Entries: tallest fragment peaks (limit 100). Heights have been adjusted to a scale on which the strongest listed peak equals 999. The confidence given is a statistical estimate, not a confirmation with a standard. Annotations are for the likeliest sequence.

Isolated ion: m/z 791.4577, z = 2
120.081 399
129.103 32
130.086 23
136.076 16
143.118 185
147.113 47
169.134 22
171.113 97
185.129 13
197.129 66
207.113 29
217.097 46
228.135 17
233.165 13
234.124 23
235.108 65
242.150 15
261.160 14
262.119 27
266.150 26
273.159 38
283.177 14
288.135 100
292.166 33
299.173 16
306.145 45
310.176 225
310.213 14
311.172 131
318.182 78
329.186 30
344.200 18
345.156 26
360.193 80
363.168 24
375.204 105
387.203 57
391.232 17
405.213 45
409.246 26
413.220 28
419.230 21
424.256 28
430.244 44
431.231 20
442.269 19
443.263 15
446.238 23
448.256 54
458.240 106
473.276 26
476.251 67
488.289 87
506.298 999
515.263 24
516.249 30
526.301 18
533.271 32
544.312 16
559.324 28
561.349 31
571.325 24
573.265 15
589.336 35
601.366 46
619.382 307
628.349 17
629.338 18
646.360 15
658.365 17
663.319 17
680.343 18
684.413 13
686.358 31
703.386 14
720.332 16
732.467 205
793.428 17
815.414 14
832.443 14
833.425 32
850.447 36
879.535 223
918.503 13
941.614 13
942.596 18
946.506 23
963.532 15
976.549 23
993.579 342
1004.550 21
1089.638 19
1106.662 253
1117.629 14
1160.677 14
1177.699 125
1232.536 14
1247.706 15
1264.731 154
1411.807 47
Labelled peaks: y1 +K = 147.113 | y2 +Y = 310.176 | y3 +V = 409.246 | y4 +P = 506.298 | y5 +L = 619.382 | y6 +I = 732.467 | y7 +F = 879.535 | y8 +N = 993.579 | y9 +L = 1106.662 | y10 +A = 1177.699 | y11 +S = 1264.731 | y12 +F = 1411.807 | b2 +GI = 171.113 | b3 +F = 318.182 | b4 +S = 405.213 | b5 +A = 476.251 | b6 +L = 589.336 | b8 +NF = 850.447 | b9 +I = 963.532 | y1-H2O = 129.103 | y1-NH3 = 130.086 | y2-H2O = 292.166 | y3-H2O = 391.232 | y4-H2O = 488.289 | y8-NH3 = 976.549 | y9-NH3 = 1089.638 | y10-NH3 = 1160.677 | y11-NH3 = 1247.706 | b4-H2O = 387.203 | b5-H2O = 458.240 | b6-H2O = 571.325 | b7-NH3 = 686.358 | b8-H2O = 832.443 | b8-NH3 = 833.425 | b9-NH3 = 946.506 | a2 = 143.118 | a5 = 448.256 | internal PV-CO = 169.134 | internal AL = 185.129 | internal PV = 197.129 | internal FS-CO = 207.113 | internal FS-H2O = 217.097 | internal LN = 228.135 | internal IF-CO = 233.165 | internal NF-CO = 234.124 | internal FS = 235.108 | internal IF = 261.160 | internal NF = 262.119 | internal FSA-H2O = 288.135 | internal ALN = 299.173 | internal FSA = 306.145 | internal LPV = 310.213 | internal PVY = 360.193 | internal LNF = 375.204 | internal IFSA = 419.230 | internal ALNF = 446.238 | internal LPVY = 473.276 | F immonium = 120.081 | Y immonium = 136.076
Candidate sequences:
* GIFSALNFILPVYK, firm
Precursor error: +2.7 ppm
Share of listed intensity explained: 84%
Cleavages seen: 12 of 13
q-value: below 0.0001
Protein match: Phosphoenolpyruvate carboxykinase (ATP) (pckA, F0RDJ9)
Residues: 202-215
Organism: Cellulophaga lytica
Precursor neutral mass: 1580.901 Da
Order taken from the database: G1-I2

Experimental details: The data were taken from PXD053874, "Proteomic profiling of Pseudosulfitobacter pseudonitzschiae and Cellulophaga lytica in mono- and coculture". Species listed for the study: Cellulophaga lytica and Pseudosulfitobacter pseudonitzschiae. The sample: material: cells from agar colonies; medium: RMAR agar (1.2% agar). The proteins underwent trypsin digestion. MS/MS on Orbitrap Exploris 480, fragmentation by HCD.